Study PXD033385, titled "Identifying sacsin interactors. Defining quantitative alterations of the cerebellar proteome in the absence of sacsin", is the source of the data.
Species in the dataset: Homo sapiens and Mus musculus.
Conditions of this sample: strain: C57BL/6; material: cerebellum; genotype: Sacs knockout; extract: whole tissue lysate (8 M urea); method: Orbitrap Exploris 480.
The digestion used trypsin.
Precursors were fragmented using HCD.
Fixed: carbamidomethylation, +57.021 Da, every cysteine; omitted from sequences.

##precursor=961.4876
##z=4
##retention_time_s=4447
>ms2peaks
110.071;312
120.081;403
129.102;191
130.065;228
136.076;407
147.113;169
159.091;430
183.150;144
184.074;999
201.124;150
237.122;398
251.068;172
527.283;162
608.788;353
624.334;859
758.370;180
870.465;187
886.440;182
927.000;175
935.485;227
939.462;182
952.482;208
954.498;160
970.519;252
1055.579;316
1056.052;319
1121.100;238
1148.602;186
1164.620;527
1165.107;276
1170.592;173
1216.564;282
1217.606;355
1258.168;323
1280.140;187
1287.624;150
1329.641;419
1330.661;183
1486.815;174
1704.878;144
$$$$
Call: LQGTHYSVQSDIWSMGLSLVEMAVGRYPIPPPDAK
Certainty: fairly confident, 90%
Modified residues: none
Formula: C173H268N44O51S2
Calculated monoisotopic mass: 3841.9172 Da
Backbone bonds with an ion: 12 of 34
Residues the ladder does not order: L1-V8, Q9-D11, G16-L17, V20-I29, P31-A34
Annotated peaks:
* 110.071 = imm. H
* 129.102 = y1-H2O
* 136.076 = imm. Y
* 147.113 = y1
* 159.091 = imm. W
* 201.124 = y2-NH3
* 527.283 = y5
* 608.788 = b11^2
* 624.334 = y6
* 758.370 = b13^2
* 870.465 = y16^2
* 886.440 = b8
* 927.000 = y17^2
* 970.519 = y18^2
* 1055.579 = y20^2
* 1121.100 = y21^2
* 1164.620 = y22^2
* 1216.564 = b11
* 1329.641 = b12